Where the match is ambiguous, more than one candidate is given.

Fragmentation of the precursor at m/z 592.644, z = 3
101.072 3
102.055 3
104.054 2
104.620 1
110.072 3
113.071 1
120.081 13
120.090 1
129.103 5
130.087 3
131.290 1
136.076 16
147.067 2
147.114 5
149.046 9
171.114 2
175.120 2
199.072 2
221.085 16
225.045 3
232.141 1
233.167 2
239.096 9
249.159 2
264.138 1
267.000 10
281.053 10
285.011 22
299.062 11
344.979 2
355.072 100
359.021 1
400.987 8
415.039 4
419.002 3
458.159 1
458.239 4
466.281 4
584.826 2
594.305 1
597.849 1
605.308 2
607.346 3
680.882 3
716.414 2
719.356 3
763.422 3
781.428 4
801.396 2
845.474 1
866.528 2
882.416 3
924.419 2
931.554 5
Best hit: RPLPETSIYNFPEGR
Reliability: 99%
Modified residues: none
Chemical formula: C80H122N22O24
Theoretical neutral mass: 1774.9002 Da
Share of listed intensity explained: 17%
Protein's organism: Saccharomyces cerevisiae
Observed mass: 1774.910 Da
Stretches of unproven order: R1-S7, P12-E13
Annotation:
- 175.120: y1
- 232.141: y2
- 458.239: y4
- 605.308: y5
- 719.356: y6
- 882.416: y7
- 781.428: b7
- 801.396: b14^2+
- 763.422: b7-18
- 102.055: imm E
- 120.081: imm F
- 136.076: imm Y

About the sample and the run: The origin of the sample is Saccharomyces cerevisiae. Experimental condition: material: mitochondria; genotype: wild type; method: Orbitrap Exploris 480, DDA positive mode. Cleavage enzyme: trypsin. Precursors were fragmented using HCD.